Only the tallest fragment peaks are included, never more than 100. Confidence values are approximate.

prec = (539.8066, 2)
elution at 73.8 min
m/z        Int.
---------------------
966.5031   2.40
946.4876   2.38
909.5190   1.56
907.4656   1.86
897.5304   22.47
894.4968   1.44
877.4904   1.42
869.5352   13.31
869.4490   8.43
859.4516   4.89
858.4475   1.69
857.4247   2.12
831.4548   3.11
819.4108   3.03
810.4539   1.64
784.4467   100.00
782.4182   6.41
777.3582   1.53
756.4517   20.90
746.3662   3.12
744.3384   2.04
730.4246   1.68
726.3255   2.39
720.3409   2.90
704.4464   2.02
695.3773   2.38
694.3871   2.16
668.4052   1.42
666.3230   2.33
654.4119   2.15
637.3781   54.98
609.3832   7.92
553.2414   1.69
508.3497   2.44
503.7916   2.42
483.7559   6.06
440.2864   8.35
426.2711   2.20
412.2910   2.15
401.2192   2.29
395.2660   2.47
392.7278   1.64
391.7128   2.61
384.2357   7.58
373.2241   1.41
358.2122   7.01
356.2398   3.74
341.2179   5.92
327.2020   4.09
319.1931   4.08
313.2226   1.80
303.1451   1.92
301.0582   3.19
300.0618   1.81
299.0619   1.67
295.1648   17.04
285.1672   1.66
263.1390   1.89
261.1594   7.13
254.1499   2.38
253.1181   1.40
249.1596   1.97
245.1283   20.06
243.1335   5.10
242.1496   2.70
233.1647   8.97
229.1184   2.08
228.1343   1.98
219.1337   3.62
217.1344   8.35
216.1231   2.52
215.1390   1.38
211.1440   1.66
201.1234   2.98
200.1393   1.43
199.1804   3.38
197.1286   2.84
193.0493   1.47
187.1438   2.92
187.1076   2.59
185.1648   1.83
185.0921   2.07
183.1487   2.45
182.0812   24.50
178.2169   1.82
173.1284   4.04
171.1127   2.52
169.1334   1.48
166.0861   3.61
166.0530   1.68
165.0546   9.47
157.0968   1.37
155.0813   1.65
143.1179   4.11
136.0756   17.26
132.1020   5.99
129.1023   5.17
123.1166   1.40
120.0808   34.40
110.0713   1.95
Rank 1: RQVPGVFLY [0.99]
Modifications: none
Elemental formula: C52H79N13O12
Calculated mass: 1077.5971 Da
Mass error: +1.4 ppm
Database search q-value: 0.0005
Taxon: Homo sapiens
Residues whose order the peaks leave open: R1-Q2, P4-V6
Explained peaks:
120.0808 → F immonium
129.1023 → GV-CO internal
136.0756 → Y immonium
155.0813 → PG internal
157.0968 → GV internal
169.1334 → VP-CO internal
182.0812 → y1
197.1286 → VP internal
200.1393 → QV-CO internal
228.1343 → QV internal
233.1647 → FL-CO internal
254.1499 → VPG internal
261.1594 → FL internal
285.1672 → b2
295.1648 → y2
319.1931 → b6 2+
356.2398 → a3
384.2357 → b3
392.7278 → b7 2+
401.2192 → PGVF internal
609.3832 → a6
637.3781 → b6
695.3773 → y6
756.4517 → a7
784.4467 → b7
869.5352 → a8
897.5304 → b8

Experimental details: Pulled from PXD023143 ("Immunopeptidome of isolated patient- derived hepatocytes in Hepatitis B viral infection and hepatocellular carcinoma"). The sample comes from Homo sapiens. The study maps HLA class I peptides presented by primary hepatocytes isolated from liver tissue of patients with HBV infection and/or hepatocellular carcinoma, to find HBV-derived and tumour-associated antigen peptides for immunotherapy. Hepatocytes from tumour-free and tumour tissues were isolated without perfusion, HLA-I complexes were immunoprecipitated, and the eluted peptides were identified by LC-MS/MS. No enzymatic digestion preceded the measurement of these peptides. Spectra were recorded on Orbitrap Fusion Lumos using HCD fragmentation.